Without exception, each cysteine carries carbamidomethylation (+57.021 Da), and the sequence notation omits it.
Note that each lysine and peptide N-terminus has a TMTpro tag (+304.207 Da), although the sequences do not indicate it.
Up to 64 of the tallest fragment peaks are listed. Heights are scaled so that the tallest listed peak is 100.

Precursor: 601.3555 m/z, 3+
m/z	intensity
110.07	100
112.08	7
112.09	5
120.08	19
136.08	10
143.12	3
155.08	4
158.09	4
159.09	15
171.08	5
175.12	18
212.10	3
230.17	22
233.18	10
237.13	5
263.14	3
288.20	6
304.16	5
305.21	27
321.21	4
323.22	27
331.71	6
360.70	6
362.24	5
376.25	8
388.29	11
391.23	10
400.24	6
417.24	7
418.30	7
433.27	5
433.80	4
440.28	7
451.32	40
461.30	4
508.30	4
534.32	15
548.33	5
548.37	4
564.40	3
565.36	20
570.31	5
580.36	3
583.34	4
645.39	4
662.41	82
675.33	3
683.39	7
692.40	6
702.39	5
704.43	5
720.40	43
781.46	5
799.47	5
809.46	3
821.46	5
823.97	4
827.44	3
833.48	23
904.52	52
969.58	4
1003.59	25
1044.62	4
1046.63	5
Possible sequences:
#1 AGTWLAVHPNK, probability 99%
Chemical formula: C71[13C]14H134N18[15N]4O20; Theoretical neutral mass: 1801.0496 Da; Mass error: -2.7 ppm; Share of listed intensity explained: 65%; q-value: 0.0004
What each peak is: {"110.07": "immonium H", "159.09": "immonium W", "212.10": "int(PN)", "237.13": "int(VH)", "305.21": "cleaved tag", "331.71": "y3 2+", "376.25": "b1", "400.24": "y4 2+", "433.27": "b2", "451.32": "y1", "534.32": "b3", "548.33": "y2-NH3", "565.36": "y2", "645.39": "y3-NH3", "662.41": "y3", "692.40": "a4", "702.39": "b4-H2O", "720.40": "b4", "781.46": "y4-H2O", "799.47": "y4", "833.48": "b5", "904.52": "b6", "969.58": "y6", "1003.59": "b7"}

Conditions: Organism: Homo sapiens. Enzymatic digestion was performed using trypsin. Spectra were recorded on Orbitrap Exploris 480 using HCD fragmentation.